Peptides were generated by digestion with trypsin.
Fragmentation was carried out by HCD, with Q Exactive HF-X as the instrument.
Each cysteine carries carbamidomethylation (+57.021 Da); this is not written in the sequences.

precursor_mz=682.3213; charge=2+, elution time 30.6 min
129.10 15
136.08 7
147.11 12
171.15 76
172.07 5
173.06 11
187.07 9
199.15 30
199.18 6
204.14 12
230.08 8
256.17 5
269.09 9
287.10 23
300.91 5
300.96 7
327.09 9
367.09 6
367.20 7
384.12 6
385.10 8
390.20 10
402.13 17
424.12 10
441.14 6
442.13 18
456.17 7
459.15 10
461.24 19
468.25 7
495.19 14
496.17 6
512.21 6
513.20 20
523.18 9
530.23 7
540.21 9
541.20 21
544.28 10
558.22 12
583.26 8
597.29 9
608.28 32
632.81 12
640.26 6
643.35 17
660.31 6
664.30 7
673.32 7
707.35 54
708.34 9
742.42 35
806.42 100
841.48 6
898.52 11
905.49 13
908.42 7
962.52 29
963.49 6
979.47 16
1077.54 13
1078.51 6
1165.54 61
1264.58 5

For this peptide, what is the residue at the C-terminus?
K (lysine).

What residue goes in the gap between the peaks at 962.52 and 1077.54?
A residue mass of 115.03, that of aspartate (D), matches the observed gap of 115.02.

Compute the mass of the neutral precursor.
1362.628 Da, from (m/z − 1.00728) × 2.

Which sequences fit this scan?
DGNDGVVVM[+15.9949]ANEK
Confidence: very high, 99%

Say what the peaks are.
{"147.11": "y1", "390.20": "y3", "461.24": "y4", "608.28": "y5", "707.35": "y6", "806.42": "y7", "905.49": "y8", "962.52": "y9", "1077.54": "y10", "173.06": "b2", "287.10": "b3", "402.13": "b4", "459.15": "b5", "558.22": "b6", "129.10": "y1-H2O", "544.28": "y5-CH4SO", "643.35": "y6-CH4SO", "742.42": "y7-CH4SO", "841.48": "y8-CH4SO", "269.09": "b3-H2O", "384.12": "b4-H2O", "385.10": "b4-NH3", "441.14": "b5-H2O", "442.13": "b5-NH3", "540.21": "b6-H2O", "541.20": "b6-NH3", "640.26": "b7-NH3", "530.23": "a6", "673.32": "precursor-H2O^2+", "171.15": "VV-CO internal", "172.07": "GN internal", "199.15": "VV internal", "230.08": "ND internal", "256.17": "GVV internal"}

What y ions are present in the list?
y1, y3, y4, y5, y6, y7, y8, y9 and y10.

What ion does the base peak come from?
At m/z 806.42 the ion is y7, which denotes the last 7 residues (VVMANEK), charge 1+.

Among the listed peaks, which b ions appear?
b2, b3, b4, b5 and b6.

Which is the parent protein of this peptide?
Beta-lactamase-related domain-containing protein (CKN69_05765, A0A7Z8CYU7, Carnobacterium divergens), residues 357 to 369; number of other genes with the same peptide: 1.